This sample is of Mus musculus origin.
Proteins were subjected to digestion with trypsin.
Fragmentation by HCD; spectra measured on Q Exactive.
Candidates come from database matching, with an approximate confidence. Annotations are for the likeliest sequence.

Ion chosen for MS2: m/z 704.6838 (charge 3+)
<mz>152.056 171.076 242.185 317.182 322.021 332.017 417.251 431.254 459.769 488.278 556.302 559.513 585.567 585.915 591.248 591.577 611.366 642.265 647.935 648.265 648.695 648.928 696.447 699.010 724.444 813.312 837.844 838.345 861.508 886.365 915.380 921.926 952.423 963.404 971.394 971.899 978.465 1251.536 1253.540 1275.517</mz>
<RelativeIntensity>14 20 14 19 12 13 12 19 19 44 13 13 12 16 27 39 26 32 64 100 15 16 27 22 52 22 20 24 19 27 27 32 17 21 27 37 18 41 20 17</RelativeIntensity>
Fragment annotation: y13 (1251.536) | b5 (611.366) | b6 +L (724.444) | b7 +H (861.508) | b7²⁺ (431.254) | b8²⁺ +G (459.769) | b9²⁺ +G (488.278) | a6 (696.447) | parent-NH3³⁺ (699.010)
Call: [Carbamidomethyl]-RVLGQLHGGPSSC[Carbamidomethyl]SATGTNR (30%); alternatively something else (70%)